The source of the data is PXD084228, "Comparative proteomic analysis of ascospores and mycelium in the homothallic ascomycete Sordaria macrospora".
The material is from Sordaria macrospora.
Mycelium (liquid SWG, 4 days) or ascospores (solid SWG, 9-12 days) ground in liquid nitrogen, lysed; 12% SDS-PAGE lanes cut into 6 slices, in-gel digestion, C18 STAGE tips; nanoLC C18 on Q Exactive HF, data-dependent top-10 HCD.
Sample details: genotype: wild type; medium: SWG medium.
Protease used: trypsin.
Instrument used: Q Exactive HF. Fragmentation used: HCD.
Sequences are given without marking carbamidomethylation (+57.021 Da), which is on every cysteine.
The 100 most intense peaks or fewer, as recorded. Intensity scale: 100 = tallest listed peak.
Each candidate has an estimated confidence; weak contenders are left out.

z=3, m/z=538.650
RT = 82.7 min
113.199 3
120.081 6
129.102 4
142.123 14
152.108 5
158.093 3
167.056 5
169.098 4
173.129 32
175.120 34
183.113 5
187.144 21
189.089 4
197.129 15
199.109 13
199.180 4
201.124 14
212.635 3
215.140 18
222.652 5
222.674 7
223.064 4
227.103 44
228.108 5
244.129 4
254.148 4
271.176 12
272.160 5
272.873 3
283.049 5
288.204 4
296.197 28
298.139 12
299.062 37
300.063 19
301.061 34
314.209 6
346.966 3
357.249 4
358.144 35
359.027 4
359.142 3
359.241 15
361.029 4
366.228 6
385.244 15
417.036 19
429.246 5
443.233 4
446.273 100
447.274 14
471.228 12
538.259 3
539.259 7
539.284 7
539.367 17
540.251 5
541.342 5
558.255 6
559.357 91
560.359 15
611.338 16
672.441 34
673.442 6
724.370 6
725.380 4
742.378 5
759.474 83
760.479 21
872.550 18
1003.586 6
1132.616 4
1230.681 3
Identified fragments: 175.12 (y1 +R); 288.20 (y2 +L); 359.24 (y3 +A); 446.27 (y4 +S); 559.36 (y5 +L); 672.44 (y6 +L); 759.47 (y7 +S); 872.55 (y8 +L); 215.14 (b2 +LT); 314.21 (b3 +V); 385.24 (b4 +A); 611.34 (b6 +PE); 742.38 (b7 +M); 158.09 (y1-NH3); 271.18 (y2-NH3); 429.25 (y4-NH3); 541.34 (y5-H2O); 197.13 (b2-H2O); 296.20 (b3-H2O); 724.37 (b7-H2O); 187.14 (a2); 357.25 (a4); 169.10 (int(AP)); 173.13 (int(TV-CO)); 183.11 (int(TV-H2O)); 199.11 (int(PE-CO)); 201.12 (int(TV)); 227.10 (int(PE)); 254.15 (int(TVA-H2O)); 272.16 (int(TVA)); 298.14 (int(APE)); 358.14 (int(PEM)); 471.23 (int(PEML)); 228.11 (int(PE) 13C); 447.27 (y4 13C); 560.36 (y5 13C); 673.44 (y6 13C); 725.38 (b7-H2O 13C); 760.48 (y7 13C)
Leading candidate: LTVAPEMLSLLSALR
Match confidence: 99%
Explained intensity: 75%; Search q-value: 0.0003; Measured neutral mass: 1612.928 Da; Residues the ladder does not order: L1-T2, P5-E6